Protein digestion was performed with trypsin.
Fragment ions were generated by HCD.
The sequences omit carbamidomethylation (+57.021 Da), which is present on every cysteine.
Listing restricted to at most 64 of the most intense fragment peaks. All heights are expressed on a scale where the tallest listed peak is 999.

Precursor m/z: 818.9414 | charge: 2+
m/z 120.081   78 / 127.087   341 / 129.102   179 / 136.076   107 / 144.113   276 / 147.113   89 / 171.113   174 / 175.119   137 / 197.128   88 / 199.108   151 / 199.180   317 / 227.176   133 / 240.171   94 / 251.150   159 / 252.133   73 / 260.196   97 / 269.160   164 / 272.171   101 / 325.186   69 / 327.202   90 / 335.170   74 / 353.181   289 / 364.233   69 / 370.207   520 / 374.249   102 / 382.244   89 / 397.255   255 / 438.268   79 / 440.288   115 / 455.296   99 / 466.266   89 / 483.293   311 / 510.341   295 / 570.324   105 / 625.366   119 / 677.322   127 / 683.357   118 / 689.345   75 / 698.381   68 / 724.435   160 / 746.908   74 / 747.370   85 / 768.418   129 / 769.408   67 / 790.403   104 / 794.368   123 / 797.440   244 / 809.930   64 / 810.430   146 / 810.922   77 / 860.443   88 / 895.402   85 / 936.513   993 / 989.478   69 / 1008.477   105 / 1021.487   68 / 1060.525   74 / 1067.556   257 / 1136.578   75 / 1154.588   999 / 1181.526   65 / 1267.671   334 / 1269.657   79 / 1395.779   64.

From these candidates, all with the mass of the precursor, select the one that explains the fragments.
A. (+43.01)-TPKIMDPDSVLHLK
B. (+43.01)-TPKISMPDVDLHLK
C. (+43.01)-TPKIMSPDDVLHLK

Answer: B
Matched b and y ion counts: 12 for A, 17 for B and 14 for C.

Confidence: confident, 99%
Peak assignments:
129.10: y_1-H2O
147.11: y_1
251.15: LH internal
260.20: y_2
353.18: b_3-NH3
364.23: LHL internal
370.21: b_3
397.26: y_3
455.30: a_4
466.27: b_4-NH3
483.29: b_4
510.34: y_4
570.32: b_5
625.37: y_5
677.32: PDVDLH internal
683.36: b_6-H2O
689.35: b_12(2+)
698.38: y_12(2+)
724.44: y_6
746.91: y_13(2+)
809.93: prec-H2O(2+)
810.43: prec-NH3(2+)
936.51: y_8
1067.56: y_9
1136.58: y_10-H2O
1154.59: y_10
1267.67: y_11
1395.78: y_12